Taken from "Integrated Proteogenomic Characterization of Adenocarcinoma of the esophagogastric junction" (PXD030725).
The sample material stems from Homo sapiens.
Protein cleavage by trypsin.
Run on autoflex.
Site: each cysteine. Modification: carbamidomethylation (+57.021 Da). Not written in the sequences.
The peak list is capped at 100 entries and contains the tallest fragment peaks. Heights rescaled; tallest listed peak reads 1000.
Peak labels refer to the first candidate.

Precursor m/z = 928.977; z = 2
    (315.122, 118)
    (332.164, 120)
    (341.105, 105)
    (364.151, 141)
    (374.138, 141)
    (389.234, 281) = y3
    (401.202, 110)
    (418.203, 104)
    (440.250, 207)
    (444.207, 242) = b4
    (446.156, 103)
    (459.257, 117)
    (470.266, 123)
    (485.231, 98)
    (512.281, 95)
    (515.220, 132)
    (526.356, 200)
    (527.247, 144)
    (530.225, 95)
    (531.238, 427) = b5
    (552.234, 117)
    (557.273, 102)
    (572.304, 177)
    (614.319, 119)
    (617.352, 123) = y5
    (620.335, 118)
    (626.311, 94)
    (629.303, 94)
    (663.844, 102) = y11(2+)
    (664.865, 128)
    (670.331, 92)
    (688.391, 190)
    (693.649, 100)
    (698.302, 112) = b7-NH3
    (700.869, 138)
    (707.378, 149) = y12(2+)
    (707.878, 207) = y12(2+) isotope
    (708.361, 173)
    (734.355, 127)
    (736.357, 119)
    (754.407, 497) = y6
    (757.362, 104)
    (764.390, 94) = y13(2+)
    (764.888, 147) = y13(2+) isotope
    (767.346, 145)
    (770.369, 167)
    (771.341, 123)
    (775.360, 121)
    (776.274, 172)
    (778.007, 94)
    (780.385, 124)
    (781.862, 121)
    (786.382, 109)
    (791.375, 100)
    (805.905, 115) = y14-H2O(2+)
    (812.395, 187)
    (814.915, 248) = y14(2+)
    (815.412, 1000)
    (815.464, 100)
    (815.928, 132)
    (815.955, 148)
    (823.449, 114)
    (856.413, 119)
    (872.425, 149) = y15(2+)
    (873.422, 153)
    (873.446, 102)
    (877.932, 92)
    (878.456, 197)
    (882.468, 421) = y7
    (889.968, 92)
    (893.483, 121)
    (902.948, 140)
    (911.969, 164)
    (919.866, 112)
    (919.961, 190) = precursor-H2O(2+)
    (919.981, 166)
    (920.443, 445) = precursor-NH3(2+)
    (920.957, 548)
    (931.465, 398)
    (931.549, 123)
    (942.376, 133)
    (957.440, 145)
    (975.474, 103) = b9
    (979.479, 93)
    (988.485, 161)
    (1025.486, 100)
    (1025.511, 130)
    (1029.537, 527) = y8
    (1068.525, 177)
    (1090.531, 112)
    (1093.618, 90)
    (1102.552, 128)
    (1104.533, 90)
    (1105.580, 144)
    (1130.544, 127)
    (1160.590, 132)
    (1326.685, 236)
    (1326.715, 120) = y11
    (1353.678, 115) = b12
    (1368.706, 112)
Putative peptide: LDTNSPSIFQHLDELK - 99%
Molecular formula: C82H129N21O28; Share of listed intensity explained: 29%; Bonds covered: 11 of 15; Neutral mass: 1855.939 Da; Stretches of unproven order: P6-I8, E14-K16